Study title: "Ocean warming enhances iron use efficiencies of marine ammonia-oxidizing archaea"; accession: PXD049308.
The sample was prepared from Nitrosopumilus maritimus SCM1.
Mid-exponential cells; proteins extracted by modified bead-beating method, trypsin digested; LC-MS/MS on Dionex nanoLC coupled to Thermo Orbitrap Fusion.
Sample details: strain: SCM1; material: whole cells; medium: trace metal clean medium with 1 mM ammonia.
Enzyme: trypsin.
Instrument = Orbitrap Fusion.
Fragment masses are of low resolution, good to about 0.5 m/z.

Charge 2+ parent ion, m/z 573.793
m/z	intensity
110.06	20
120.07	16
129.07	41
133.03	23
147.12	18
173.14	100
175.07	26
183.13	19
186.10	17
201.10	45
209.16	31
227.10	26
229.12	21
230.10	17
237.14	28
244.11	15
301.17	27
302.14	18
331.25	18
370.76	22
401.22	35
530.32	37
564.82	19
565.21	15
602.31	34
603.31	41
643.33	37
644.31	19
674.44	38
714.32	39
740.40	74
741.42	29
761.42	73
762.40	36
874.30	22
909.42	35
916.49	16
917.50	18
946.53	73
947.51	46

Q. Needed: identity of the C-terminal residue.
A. R, that is, arginine.

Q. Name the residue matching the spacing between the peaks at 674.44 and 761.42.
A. The difference is 86.98, which corresponds to serine (S), residue mass 87.03.

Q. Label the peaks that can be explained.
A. 173.14 -> a2 | 175.07 -> y1 | 183.13 -> b2-18 | 201.10 -> b2 | 530.32 -> y10^2 | 564.82 -> parent-18^2 | 603.31 -> y5 | 674.44 -> y6 | 761.42 -> y7 | 762.40 -> y7 M+1 | 946.53 -> y9 | 947.51 -> y9 M+1

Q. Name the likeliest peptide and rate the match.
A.
#1 SLGQSAGEELR [near certain, 99%]

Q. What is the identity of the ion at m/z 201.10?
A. The ion observed at m/z 201.10 is b2. It represents the first 2 residues (SL), charge 1+.

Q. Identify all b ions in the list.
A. b2.

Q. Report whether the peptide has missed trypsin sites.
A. No, none.